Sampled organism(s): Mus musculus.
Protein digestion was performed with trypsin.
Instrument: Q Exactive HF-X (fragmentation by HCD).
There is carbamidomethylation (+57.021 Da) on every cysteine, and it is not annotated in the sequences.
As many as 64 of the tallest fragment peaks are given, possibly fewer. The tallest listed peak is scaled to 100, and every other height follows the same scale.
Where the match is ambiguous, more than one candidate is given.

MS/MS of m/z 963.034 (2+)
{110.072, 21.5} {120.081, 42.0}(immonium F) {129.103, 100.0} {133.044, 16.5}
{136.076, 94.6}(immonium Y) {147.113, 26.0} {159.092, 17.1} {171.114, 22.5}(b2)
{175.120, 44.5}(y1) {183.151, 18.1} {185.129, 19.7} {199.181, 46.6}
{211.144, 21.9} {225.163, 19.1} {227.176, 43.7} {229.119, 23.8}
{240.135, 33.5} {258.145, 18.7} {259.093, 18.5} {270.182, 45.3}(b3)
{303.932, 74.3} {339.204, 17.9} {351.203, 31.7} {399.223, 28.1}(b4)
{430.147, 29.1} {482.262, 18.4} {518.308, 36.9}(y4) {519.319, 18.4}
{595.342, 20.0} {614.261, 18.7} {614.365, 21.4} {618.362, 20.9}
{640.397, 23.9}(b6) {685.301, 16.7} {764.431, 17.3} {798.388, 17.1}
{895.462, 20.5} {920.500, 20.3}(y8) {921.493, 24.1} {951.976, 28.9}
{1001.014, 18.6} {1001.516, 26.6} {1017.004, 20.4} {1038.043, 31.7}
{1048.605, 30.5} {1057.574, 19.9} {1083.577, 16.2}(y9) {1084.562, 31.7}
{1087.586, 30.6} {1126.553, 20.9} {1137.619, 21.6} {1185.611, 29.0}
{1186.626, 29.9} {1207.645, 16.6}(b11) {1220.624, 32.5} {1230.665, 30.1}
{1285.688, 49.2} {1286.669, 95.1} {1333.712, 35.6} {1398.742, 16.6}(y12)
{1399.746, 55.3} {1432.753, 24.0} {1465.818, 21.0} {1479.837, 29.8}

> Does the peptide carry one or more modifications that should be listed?
No, nothing to report.

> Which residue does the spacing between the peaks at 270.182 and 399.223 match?
The match is glutamate (E): gap 129.041, residue mass 129.043.

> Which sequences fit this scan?
GLVEKLTTYAMTVPFVR
Match confidence: confident, 99%

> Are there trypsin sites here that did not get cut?
Cleavage was missed after K5, for a total of 1.

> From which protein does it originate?
Trifunctional enzyme subunit alpha, mitochondrial (Hadha, Q8BMS1), residues 263 to 279.

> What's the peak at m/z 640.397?
m/z 640.397 is assigned as b6, that is, the first 6 residues (GLVEKL), charge 1+.

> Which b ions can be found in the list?
b2, b3, b4, b6 and b11.